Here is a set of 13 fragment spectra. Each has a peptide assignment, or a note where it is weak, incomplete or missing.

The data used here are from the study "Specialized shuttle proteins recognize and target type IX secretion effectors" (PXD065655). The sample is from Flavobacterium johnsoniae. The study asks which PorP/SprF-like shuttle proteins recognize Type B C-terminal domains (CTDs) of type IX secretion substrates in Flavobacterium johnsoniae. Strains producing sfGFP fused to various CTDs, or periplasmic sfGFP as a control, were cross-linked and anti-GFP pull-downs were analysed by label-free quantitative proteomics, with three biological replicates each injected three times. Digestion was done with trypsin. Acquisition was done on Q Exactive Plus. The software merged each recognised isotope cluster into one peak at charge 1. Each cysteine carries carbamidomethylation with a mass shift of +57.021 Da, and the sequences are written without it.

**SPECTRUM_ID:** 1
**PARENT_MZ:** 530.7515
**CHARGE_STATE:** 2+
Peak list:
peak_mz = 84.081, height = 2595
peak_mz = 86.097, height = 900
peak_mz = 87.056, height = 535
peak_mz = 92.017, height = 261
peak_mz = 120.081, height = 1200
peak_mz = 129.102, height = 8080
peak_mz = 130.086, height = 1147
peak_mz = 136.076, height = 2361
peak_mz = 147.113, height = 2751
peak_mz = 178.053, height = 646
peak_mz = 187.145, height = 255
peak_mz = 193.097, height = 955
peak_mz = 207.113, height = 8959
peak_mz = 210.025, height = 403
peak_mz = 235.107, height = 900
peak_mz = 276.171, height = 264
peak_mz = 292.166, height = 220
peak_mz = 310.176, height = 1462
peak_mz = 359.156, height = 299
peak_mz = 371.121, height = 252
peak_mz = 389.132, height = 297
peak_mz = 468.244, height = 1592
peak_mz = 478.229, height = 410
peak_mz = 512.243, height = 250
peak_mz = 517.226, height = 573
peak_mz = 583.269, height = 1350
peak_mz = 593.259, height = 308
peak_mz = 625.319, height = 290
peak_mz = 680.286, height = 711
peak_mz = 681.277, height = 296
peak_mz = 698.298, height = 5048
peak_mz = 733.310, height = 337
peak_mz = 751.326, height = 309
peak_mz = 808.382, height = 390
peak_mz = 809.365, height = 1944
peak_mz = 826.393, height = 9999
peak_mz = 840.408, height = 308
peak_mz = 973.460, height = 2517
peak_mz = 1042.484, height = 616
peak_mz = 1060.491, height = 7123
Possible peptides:
1) GYNTISDYK 99%
Monoisotopic mass: 1059.4873 Da; Neutral mass: 1059.488 Da
Peak annotations:
* 147.113 = y1
* 310.176 = y2
* 625.319 = y5
* 840.408 = y7
* 751.326 = b7
* 129.102 = y1-H2O
* 130.086 = y1-NH3
* 292.166 = y2-H2O
* 733.310 = b7-H2O
* 193.097 = a2
* 1060.491 = p
* 84.081 = Imm-K-NH3
* 86.097 = Imm-L/I
* 87.056 = Imm-N
* 136.076 = Imm-Y

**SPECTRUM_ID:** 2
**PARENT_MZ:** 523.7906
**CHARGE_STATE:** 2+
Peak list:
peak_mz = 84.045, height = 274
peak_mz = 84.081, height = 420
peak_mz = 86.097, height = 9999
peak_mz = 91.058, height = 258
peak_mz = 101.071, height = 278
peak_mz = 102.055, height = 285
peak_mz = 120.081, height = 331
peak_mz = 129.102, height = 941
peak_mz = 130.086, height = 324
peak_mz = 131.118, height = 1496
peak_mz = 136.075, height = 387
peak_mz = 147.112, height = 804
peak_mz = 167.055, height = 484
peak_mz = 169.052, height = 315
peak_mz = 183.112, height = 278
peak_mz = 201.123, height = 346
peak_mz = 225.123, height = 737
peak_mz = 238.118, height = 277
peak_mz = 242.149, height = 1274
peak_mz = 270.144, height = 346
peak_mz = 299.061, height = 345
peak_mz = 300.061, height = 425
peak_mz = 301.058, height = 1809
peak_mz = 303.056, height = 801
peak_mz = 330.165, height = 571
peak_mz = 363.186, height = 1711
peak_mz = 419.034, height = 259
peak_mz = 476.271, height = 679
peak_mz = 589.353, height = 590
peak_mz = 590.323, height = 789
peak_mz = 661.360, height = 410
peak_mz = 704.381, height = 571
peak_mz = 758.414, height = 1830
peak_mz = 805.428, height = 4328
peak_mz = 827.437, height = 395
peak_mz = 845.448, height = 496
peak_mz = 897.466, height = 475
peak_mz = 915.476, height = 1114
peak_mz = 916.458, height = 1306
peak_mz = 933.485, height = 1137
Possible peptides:
1) IQTDLISEK 99%
Monoisotopic mass: 1045.5655 Da; Neutral mass: 1045.567 Da
Peak annotations:
* 147.112 = y1
* 363.186 = y3
* 476.271 = y4
* 589.353 = y5
* 704.381 = y6
* 805.428 = y7
* 933.485 = y8
* 242.149 = b2
* 129.102 = y1-H2O
* 130.086 = y1-NH3
* 915.476 = y8-H2O
* 916.458 = y8-NH3
* 225.123 = b2-NH3
* 183.112 = internal IS-H2O
* 201.123 = internal IS
* 330.165 = internal TDL
* 84.045 = Imm-E-H2O
* 84.081 = Imm-K-NH3
* 86.097 = Imm-L/I
* 101.071 = Imm-Q
* 102.055 = Imm-E

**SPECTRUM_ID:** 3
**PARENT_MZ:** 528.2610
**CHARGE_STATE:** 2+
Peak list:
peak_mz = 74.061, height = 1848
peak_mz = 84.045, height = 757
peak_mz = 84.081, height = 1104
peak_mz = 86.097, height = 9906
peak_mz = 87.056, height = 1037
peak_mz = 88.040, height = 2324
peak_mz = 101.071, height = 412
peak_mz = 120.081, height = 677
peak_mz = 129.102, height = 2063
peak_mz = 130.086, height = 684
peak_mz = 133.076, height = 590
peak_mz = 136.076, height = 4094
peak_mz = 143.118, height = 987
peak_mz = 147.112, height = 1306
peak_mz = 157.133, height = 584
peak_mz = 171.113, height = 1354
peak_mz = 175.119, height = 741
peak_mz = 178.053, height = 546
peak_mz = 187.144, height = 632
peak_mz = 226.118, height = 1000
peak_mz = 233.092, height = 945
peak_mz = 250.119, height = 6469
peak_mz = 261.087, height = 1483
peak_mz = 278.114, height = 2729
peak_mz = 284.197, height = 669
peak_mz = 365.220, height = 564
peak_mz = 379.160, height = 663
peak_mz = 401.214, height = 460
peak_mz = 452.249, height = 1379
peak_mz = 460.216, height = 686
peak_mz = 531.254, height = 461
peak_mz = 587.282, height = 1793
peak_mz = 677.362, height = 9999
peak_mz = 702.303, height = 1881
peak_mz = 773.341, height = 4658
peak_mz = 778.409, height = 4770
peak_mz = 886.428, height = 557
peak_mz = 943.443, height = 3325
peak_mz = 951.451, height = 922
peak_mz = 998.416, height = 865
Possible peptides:
1) NYTPQSFAK 99%
Monoisotopic mass: 1054.5084 Da; Neutral mass: 1054.507 Da
Peak annotations:
* 147.112 = y1
* 365.220 = y3
* 452.249 = y4
* 677.362 = y6
* 778.409 = y7
* 278.114 = b2
* 379.160 = b3
* 129.102 = y1-H2O
* 130.086 = y1-NH3
* 261.087 = b2-NH3
* 87.056 = a1
* 250.119 = a2
* 226.118 = internal PQ
* 460.216 = internal PQSF
* 531.254 = internal PQSFA
* 74.061 = Imm-T
* 84.045 = Imm-Q-NH3
* 84.081 = Imm-K-NH3
* 101.071 = Imm-Q
* 120.081 = Imm-F
* 136.076 = Imm-Y

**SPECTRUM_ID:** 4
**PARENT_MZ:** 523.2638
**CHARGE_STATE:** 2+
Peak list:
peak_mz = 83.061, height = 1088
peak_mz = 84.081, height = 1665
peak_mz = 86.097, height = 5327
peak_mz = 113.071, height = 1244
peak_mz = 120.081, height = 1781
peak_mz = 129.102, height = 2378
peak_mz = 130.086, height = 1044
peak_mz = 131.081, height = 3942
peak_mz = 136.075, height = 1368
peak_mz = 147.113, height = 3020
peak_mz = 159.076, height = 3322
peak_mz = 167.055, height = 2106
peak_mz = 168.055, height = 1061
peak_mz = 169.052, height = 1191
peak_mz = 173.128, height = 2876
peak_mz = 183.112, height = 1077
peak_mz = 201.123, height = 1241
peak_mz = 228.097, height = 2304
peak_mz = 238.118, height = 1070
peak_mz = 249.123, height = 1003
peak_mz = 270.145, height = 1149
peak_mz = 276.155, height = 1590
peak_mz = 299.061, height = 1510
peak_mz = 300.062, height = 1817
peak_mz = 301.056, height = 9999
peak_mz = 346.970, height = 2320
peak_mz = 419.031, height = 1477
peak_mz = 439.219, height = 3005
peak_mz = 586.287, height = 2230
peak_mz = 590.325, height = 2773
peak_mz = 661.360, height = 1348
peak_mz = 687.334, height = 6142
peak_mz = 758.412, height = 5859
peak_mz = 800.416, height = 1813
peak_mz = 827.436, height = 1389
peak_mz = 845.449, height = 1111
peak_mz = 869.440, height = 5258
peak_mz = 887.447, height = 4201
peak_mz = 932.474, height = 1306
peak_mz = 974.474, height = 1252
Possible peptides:
1) ASSLTFYEK 99%
Monoisotopic mass: 1044.5128 Da; Neutral mass: 1044.513 Da
Peak annotations:
* 147.113 = y1
* 276.155 = y2
* 439.219 = y3
* 586.287 = y4
* 687.334 = y5
* 800.416 = y6
* 887.447 = y7
* 974.474 = y8
* 159.076 = b2
* 129.102 = y1-H2O
* 130.086 = y1-NH3
* 869.440 = y7-H2O
* 228.097 = b3-H2O
* 131.081 = a2
* 173.128 = internal SL-CO
* 183.112 = internal SL-H2O
* 201.123 = internal SL
* 249.123 = internal TF
* 84.081 = Imm-K-NH3
* 86.097 = Imm-L/I
* 120.081 = Imm-F
* 136.075 = Imm-Y

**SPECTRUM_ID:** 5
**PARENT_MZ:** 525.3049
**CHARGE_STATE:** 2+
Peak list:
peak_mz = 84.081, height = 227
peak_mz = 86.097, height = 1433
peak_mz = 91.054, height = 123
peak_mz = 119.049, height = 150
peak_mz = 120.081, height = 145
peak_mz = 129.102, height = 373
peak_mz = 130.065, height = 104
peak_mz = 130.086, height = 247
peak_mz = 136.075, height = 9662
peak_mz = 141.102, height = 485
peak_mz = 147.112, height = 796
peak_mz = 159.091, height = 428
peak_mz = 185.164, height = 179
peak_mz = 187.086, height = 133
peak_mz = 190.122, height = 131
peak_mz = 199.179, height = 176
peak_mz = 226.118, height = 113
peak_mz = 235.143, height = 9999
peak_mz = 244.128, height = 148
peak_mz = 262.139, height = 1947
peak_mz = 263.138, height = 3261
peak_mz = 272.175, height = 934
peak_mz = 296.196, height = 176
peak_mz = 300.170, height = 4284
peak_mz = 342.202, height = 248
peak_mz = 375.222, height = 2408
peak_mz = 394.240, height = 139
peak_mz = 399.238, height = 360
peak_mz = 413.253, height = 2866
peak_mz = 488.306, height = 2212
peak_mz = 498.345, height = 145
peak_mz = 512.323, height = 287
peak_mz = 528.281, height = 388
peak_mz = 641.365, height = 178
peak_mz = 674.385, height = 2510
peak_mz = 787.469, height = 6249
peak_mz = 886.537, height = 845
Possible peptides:
1) YVLWLIDK 50%
2) YVLWIIDK 50%
Leucine and isoleucine cannot be told apart here.
Neutral mass: 1048.595 Da
Peak annotations for the first candidate:
* 147.112 = y1
* 262.139 = y2
* 375.222 = y3
* 488.306 = y4
* 674.385 = y5
* 787.469 = y6
* 394.240 = y6 2+
* 886.537 = y7
* 263.138 = b2
* 129.102 = y1-H2O
* 130.086 = y1-NH3
* 244.128 = y2-H2O
* 235.143 = a2
* 272.175 = internal LW-CO
* 300.170 = internal LW
* 342.202 = internal LID
* 399.238 = internal VLW
* 413.253 = internal LWL
* 512.323 = internal VLWL
* 528.281 = internal WLID
* 84.081 = Imm-K-NH3
* 86.097 = Imm-L/I
* 136.075 = Imm-Y
* 159.091 = Imm-W

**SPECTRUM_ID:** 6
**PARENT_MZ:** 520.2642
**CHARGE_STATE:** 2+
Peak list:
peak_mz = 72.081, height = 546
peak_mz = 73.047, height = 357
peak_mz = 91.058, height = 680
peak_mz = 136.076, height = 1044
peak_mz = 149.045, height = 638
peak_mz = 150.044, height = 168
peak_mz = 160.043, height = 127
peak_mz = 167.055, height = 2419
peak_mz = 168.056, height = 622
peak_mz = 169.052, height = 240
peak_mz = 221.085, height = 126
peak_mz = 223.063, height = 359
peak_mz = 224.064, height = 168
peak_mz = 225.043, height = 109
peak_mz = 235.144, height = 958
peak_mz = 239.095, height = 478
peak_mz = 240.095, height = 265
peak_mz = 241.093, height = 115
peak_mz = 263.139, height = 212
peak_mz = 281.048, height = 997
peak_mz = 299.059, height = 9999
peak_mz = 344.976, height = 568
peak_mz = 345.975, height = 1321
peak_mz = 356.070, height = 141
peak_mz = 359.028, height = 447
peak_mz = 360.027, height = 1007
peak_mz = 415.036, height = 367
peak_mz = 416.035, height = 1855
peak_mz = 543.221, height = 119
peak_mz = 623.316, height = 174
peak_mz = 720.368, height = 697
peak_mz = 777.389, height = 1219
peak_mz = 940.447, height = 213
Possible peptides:
1) VYGPGNAYAK 90%
Monoisotopic mass: 1038.5134 Da; Neutral mass: 1038.514 Da
Peak annotations:
* 623.316 = y6
* 720.368 = y7
* 777.389 = y8
* 940.447 = y9
* 263.139 = b2
* 235.144 = a2
* 72.081 = Imm-V
* 136.076 = Imm-Y

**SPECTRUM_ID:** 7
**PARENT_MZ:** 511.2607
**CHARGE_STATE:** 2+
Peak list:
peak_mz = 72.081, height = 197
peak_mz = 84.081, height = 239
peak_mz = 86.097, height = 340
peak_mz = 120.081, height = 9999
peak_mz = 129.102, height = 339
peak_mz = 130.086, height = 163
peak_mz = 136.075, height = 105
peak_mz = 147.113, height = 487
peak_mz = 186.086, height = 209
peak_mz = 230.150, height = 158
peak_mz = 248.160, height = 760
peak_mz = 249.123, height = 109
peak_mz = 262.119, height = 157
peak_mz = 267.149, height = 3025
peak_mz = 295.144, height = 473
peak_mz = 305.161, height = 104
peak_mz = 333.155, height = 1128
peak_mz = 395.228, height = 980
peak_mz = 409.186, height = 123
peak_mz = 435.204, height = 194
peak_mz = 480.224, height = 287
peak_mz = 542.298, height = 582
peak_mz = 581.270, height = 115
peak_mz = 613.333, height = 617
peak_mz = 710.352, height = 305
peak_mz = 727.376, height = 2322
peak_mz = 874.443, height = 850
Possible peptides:
1) FFNAFFTK 99%
Monoisotopic mass: 1020.5069 Da; Neutral mass: 1020.507 Da
Peak annotations:
* 147.113 = y1
* 248.160 = y2
* 395.228 = y3
* 542.298 = y4
* 613.333 = y5
* 727.376 = y6
* 874.443 = y7
* 295.144 = b2
* 409.186 = b3
* 480.224 = b4
* 129.102 = y1-H2O
* 130.086 = y1-NH3
* 230.150 = y2-H2O
* 710.352 = y6-NH3
* 267.149 = a2
* 186.086 = internal NA
* 249.123 = internal FT
* 262.119 = internal FN
* 333.155 = internal FNA
* 84.081 = Imm-K-NH3
* 120.081 = Imm-F

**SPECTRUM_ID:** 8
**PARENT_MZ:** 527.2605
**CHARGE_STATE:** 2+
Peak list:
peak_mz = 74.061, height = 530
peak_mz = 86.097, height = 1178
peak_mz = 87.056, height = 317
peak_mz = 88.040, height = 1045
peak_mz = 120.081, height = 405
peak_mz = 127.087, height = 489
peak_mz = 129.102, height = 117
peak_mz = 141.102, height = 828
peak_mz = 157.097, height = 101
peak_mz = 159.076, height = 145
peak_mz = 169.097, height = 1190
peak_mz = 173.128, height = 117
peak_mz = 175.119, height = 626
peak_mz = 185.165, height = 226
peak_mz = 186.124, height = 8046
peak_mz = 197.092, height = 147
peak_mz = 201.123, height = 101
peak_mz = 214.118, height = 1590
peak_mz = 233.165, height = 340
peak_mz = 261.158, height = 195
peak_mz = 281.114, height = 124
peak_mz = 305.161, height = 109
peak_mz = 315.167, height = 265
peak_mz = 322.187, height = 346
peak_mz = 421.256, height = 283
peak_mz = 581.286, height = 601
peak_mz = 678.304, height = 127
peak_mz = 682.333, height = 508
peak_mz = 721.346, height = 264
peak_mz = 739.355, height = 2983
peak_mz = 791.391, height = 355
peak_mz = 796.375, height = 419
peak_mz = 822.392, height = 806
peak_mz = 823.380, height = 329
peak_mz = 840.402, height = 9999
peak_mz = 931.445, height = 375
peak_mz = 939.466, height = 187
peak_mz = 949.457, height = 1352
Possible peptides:
1) NVTGTCVFR 99%
Monoisotopic mass: 1052.5073 Da; Neutral mass: 1052.506 Da
Peak annotations:
* 175.119 = y1
* 322.187 = y2
* 421.256 = y3
* 581.286 = y4
* 682.333 = y5
* 739.355 = y6
* 840.402 = y7
* 939.466 = y8
* 214.118 = b2
* 315.167 = b3
* 305.161 = y2-NH3
* 721.346 = y6-H2O
* 822.392 = y7-H2O
* 823.380 = y7-NH3
* 197.092 = b2-NH3
* 87.056 = a1
* 186.124 = a2
* 159.076 = internal TG
* 173.128 = internal VT-CO
* 201.123 = internal VT
* 74.061 = Imm-T
* 120.081 = Imm-F

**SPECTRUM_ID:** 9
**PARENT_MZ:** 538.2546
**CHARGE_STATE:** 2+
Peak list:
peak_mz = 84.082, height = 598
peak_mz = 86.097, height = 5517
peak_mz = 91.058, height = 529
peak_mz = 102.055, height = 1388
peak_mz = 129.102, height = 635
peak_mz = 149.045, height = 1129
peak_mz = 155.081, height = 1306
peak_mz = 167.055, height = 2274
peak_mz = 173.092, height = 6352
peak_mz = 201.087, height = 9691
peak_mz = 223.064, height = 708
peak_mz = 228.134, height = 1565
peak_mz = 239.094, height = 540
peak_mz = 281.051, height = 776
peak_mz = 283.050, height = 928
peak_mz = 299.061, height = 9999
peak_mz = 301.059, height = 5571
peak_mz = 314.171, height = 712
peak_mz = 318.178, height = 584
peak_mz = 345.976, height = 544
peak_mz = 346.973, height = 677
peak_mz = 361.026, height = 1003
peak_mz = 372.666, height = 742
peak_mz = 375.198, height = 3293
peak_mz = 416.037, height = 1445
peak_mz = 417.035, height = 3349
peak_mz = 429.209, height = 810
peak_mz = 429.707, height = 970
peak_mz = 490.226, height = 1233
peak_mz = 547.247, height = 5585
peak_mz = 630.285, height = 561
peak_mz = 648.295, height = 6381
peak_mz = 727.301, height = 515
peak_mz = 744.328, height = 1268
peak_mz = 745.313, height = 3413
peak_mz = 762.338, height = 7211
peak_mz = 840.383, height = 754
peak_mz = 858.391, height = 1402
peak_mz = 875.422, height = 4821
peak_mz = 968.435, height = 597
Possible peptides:
1) AELNTGDGGGGK 99%
Monoisotopic mass: 1074.4942 Da; Neutral mass: 1074.495 Da
Peak annotations:
* 318.178 = y4
* 375.198 = y5
* 490.226 = y6
* 547.247 = y7
* 648.295 = y8
* 762.338 = y9
* 875.422 = y10
* 201.087 = b2
* 314.171 = b3
* 129.102 = y1-H2O
* 630.285 = y8-H2O
* 744.328 = y9-H2O
* 745.313 = y9-NH3
* 372.666 = y9-H2O 2+
* 858.391 = y10-NH3
* 429.209 = y10-H2O 2+
* 173.092 = a2
* 228.134 = internal LN
* 84.082 = Imm-K-NH3
* 86.097 = Imm-L/I
* 102.055 = Imm-E

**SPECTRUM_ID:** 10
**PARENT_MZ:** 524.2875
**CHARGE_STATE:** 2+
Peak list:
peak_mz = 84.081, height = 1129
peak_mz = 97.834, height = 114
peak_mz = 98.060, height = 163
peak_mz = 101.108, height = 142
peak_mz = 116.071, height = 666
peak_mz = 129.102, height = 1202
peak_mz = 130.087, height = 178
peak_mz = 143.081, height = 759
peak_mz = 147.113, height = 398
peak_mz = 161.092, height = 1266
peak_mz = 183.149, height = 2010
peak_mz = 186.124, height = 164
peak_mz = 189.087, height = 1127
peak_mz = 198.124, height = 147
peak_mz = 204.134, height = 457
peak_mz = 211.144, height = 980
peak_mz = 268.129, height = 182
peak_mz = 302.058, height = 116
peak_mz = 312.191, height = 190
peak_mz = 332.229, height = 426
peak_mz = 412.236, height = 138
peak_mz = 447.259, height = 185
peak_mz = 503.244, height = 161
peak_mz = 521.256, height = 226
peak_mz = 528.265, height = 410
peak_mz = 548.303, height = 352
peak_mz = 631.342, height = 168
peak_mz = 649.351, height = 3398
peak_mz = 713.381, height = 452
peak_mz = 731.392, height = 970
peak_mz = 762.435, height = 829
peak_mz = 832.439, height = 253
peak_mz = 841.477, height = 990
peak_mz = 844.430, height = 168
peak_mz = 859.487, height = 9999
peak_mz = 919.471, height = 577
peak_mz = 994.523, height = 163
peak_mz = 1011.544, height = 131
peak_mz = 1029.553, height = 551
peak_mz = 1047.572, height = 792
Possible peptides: unknown
Neutral mass: 1046.560 Da

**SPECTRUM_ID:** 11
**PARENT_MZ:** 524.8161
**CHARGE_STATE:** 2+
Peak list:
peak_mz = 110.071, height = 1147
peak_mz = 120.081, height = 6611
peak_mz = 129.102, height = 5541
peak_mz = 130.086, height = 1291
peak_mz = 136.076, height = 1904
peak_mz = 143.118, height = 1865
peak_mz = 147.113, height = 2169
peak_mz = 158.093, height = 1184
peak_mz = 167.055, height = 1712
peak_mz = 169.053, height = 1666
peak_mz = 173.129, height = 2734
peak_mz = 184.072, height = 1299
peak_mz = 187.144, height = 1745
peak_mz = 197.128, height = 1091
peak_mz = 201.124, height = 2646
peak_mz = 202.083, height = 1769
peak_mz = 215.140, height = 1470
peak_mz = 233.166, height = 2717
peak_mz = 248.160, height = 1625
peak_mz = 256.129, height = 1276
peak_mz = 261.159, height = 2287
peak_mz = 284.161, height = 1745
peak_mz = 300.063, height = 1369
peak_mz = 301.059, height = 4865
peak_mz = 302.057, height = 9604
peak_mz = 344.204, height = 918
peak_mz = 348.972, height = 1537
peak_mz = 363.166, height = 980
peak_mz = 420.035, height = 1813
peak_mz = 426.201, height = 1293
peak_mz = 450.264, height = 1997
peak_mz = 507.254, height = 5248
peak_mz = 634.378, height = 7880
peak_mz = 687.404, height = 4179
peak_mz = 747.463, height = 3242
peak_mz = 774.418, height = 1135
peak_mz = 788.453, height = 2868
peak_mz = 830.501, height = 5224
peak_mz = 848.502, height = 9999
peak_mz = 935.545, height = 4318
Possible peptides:
1) LSTLSSLVTK 99%
Monoisotopic mass: 1047.6176 Da; Neutral mass: 1047.618 Da
Peak annotations:
* 147.113 = y1
* 248.160 = y2
* 634.378 = y6
* 747.463 = y7
* 848.502 = y8
* 935.545 = y9
* 201.124 = b2
* 129.102 = y1-H2O
* 130.086 = y1-NH3
* 830.501 = y8-H2O
* 284.161 = b3-H2O
* 173.129 = a2

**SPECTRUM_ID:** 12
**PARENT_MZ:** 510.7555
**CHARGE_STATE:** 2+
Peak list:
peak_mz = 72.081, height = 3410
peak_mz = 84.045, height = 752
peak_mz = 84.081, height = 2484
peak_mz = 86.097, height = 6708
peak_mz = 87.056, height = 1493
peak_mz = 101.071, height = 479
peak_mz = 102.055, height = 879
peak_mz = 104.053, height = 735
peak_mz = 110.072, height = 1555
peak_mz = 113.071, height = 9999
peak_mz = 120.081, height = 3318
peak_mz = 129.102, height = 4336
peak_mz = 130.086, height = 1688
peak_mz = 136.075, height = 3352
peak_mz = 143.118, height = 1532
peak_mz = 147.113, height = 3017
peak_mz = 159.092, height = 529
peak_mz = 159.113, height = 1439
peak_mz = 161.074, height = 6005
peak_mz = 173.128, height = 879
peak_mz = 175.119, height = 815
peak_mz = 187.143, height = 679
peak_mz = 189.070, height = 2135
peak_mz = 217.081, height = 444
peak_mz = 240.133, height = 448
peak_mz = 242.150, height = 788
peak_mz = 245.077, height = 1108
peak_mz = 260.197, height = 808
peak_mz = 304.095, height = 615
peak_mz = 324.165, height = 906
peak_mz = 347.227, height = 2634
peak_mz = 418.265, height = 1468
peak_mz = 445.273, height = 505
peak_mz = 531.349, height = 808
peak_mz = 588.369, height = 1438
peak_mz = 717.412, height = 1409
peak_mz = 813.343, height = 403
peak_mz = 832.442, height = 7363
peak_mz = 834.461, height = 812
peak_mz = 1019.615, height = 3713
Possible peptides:
1) GMDELQSLK 99%
Monoisotopic mass: 1019.4957 Da; Neutral mass: 1019.496 Da
Peak annotations:
* 147.113 = y1
* 260.197 = y2
* 347.227 = y3
* 588.369 = y5
* 717.412 = y6
* 832.442 = y7
* 189.070 = b2
* 304.095 = b3
* 129.102 = y1-H2O
* 130.086 = y1-NH3
* 161.074 = a2
* 217.081 = internal DE-CO
* 242.150 = internal LQ
* 245.077 = internal DE
* 84.045 = Imm-E-H2O
* 84.081 = Imm-K-NH3
* 86.097 = Imm-L/I
* 101.071 = Imm-Q
* 102.055 = Imm-E
* 104.053 = Imm-M

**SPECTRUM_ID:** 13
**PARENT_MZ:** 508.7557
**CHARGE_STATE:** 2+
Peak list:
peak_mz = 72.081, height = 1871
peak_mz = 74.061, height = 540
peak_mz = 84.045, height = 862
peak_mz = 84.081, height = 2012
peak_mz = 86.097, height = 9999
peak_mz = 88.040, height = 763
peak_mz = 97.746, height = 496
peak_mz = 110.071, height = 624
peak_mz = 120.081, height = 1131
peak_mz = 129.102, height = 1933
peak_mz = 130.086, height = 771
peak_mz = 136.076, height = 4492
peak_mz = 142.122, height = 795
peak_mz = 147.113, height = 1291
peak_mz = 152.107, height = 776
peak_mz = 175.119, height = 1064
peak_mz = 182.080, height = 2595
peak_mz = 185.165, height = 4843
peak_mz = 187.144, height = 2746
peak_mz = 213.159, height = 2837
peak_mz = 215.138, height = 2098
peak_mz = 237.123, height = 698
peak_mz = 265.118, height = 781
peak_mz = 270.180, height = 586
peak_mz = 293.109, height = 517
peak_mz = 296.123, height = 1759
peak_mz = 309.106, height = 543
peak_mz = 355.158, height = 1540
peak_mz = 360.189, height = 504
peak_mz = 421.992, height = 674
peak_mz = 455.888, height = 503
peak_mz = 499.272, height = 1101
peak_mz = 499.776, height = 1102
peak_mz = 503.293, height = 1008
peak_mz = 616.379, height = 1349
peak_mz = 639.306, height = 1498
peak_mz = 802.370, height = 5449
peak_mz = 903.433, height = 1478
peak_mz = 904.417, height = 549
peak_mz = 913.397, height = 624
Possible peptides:
1) LTYEYATR 99%
Monoisotopic mass: 1015.4975 Da; Neutral mass: 1015.497 Da
Peak annotations:
* 175.119 = y1
* 639.306 = y5
* 802.370 = y6
* 215.138 = b2
* 360.189 = b3-H2O
* 187.144 = a2
* 237.123 = internal TY-CO
* 265.118 = internal TY
* 74.061 = Imm-T
* 84.045 = Imm-E-H2O
* 86.097 = Imm-L/I
* 136.076 = Imm-Y